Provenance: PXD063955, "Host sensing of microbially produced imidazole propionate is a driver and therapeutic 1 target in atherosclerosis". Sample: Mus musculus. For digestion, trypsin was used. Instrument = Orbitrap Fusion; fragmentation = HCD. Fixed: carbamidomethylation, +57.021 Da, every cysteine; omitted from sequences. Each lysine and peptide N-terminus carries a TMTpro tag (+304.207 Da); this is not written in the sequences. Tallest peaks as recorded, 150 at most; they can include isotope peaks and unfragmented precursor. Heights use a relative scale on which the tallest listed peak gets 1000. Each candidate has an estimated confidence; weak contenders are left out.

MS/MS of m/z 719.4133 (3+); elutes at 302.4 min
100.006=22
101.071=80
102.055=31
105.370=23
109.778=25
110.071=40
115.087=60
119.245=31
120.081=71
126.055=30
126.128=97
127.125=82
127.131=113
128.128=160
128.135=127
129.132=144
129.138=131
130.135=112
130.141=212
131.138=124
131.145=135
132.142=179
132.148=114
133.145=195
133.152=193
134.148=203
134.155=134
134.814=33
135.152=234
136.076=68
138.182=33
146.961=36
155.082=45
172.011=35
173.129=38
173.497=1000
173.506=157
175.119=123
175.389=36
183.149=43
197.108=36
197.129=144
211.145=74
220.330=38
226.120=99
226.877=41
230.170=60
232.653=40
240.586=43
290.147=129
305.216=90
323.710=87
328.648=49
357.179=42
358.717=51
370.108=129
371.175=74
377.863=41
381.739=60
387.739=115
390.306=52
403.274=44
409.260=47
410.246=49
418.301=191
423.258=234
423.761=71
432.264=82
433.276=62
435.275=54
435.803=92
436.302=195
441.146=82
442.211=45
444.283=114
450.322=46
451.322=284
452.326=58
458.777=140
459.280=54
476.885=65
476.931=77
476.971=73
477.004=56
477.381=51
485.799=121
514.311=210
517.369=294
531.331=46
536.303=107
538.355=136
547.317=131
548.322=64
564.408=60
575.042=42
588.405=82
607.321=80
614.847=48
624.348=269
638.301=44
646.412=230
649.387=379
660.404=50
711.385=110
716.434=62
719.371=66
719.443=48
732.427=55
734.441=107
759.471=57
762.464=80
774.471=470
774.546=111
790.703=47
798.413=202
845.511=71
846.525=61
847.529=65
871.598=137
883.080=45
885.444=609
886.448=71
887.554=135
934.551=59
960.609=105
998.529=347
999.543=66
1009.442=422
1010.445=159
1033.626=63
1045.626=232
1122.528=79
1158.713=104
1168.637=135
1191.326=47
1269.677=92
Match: LVEQLTGLISSSPGPPTR
Probability: 99%
Alternative assignments: none in contention
PTMs: only the fixed ones; Chemical formula: C89[13C]7H163N23[15N]2O30; Theoretical neutral mass: 2155.2173 Da; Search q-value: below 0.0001; Residues the ladder does not order: P13-T17
Explained peaks:
101.07  Q immonium
102.06  E immonium
126.13  tag reporter
127.13  tag reporter
127.13  tag reporter
128.13  tag reporter
128.14  tag reporter
129.13  tag reporter
129.14  tag reporter
130.14  tag reporter
130.14  tag reporter
131.14  tag reporter
131.15  tag reporter
132.14  tag reporter
132.15  tag reporter
133.15  tag reporter
133.15  tag reporter
134.15  tag reporter
134.16  tag reporter
135.15  tag reporter
175.12  y1
305.22  cleaved tag
357.18  int VEQ
390.31  a1
418.30  b1
517.37  b2
607.32  y6-NH3
624.35  y6
646.41  b3
711.39  y7
774.47  b4
798.41  y8
885.44  y9
886.45  y9 isotope
887.55  b5
998.53  y10
1045.63  b7
1158.71  b8
1168.64  y12
1269.68  y13
Looks chimeric with: TLQSLLTPQPPLLK/3 at m/z 719.79, with y1 451.32, y2 564.41, b4 734.44, y4 774.55, b5 847.53, y5 871.60, b6 960.61